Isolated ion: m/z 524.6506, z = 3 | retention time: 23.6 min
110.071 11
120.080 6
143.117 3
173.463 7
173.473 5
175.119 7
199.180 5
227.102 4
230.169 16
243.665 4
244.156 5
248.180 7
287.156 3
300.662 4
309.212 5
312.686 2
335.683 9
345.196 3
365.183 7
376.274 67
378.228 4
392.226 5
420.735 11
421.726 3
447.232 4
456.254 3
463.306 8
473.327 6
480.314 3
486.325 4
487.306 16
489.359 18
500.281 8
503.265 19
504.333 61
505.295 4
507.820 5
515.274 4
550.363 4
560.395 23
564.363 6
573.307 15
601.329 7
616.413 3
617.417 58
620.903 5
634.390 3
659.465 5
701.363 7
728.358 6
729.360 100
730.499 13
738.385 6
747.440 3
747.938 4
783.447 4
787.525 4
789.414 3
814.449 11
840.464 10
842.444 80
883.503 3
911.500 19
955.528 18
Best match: (+229.16)-DTGPEIILQK(+229.16) - 99%
Molecular formula: C65[13C]8H124N14[15N]2O21; Monoisotopic mass: 1570.9336 Da; Error: -2.3 ppm; Share of listed intensity explained: 62%; Backbone bonds with an ion: 7 of 9; Order not fixed by the main ion series: T2-G3, P4-E5
Fragment ions:
729.360 → b5
842.444 → b6
376.274 → y1
504.333 → y2
617.417 → y3
503.265 → b3
955.528 → b7
487.306 → y2-NH3
230.169 → whole tag
730.499 → y4
814.449 → a6
701.363 → a5
244.156 → y2-NH3++
309.212 → y3++
486.325 → y2-H2O
227.102 → internal PE
345.196 → b1

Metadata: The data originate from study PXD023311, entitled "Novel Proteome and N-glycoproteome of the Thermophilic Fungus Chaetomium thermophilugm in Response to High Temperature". Organism(s): Thermochaetoides thermophila. The sample: strain: CGMCC 3.17990; material: mycelium; medium: CCM medium; time: 3 days growth; temperature: 30, 50 and 55 °C mixed in one TMT set; fraction: 17. Digested with trypsin. Peptides were fragmented with HCD and the spectra were recorded on Q Exactive Plus.